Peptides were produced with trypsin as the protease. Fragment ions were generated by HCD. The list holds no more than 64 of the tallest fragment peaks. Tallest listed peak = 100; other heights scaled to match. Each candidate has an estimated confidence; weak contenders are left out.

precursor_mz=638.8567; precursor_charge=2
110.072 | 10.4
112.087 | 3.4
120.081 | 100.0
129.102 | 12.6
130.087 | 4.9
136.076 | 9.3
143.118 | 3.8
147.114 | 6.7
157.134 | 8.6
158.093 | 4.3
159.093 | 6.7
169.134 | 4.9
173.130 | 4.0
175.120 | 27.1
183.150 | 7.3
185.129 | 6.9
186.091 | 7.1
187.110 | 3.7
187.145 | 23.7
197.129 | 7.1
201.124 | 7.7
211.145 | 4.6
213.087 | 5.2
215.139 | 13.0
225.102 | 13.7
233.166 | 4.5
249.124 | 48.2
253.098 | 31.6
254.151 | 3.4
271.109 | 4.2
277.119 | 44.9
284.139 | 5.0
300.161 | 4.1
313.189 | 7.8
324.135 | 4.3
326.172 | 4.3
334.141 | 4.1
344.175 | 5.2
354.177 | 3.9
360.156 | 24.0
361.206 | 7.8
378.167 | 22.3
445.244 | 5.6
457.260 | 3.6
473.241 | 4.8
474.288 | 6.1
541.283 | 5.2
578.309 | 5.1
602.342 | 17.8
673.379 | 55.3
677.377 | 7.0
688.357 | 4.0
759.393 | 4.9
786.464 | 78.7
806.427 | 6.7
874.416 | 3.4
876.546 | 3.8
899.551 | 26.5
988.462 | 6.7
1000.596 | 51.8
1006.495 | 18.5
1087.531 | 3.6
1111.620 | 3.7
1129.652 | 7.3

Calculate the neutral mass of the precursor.
1275.699 Da, i.e. (m/z − 1.00728) × 2.

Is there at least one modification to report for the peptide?
No, none.

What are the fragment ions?
| m/z | ion |
|---|---|
| 112.087 | immonium R-NH3 |
| 120.081 | immonium F |
| 157.134 | internal LA-CO |
| 158.093 | y1-NH3 |
| 159.093 | immonium W |
| 175.120 | y1 |
| 185.129 | internal LA |
| 187.145 | internal TI-CO |
| 197.129 | internal TI-H2O |
| 215.139 | internal TI |
| 249.124 | a2 |
| 277.119 | b2 |
| 313.189 | internal LAQ |
| 344.175 | y2-NH3 |
| 360.156 | b3-H2O |
| 378.167 | b3 |
| 457.260 | y3-NH3 |
| 473.241 | b4-H2O |
| 474.288 | y3 |
| 602.342 | y4 |
| 673.379 | y5 |
| 786.464 | y6 |
| 899.551 | y7 |
| 1000.596 | y8 |
| 1111.620 | y9-H2O |

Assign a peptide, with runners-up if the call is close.
1. FETILAQLWR [secure]

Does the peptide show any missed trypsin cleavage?
Count: 0.